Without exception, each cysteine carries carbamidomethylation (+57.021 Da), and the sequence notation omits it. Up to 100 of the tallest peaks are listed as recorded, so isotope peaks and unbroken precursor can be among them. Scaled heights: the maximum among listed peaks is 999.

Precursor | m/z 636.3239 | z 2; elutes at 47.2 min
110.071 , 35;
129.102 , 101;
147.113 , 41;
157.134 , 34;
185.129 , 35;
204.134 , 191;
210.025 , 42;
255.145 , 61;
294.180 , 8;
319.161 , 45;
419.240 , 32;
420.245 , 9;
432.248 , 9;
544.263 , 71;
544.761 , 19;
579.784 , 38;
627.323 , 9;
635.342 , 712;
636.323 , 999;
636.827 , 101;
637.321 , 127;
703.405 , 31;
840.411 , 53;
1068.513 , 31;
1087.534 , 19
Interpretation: LASCHTAVIDGK
Estimated probability: 99%
Calculated mass: 1270.6340 Da
Precursor error: -0.6 ppm
Intensity explained: 65%
Bonds covered: 7 of 11
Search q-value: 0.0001
Protein match: Metal-binding protein (PP_5377, Q88C06)
Taxon: Pseudomonas putida
Observed mass: 1270.633 Da
Fragment ions: imm H = 110.071, y1-H2O = 129.102, y1 = 147.113, a2 = 157.134, b2 = 185.129, y2 = 204.134, y3 = 319.161, y4 = 432.248, y10 2+ = 544.263, y10 2+ 13C = 544.761, y11 2+ = 579.784, prec-H2O 2+ = 627.323, prec 2+ = 636.323, prec 2+ 13C = 636.827, y7 = 703.405, b8 = 840.411, b10 = 1068.513, y10 = 1087.534

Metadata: This sample is of Pseudomonas putida KT2440 origin. Experimental condition: strain: PaW85 (KT2440 isogenic); material: whole cells; genotype: truA deletion; medium: M9 glucose + casamino acids; time: mid-log phase. Digest: trypsin. Run on LTQ Orbitrap XL.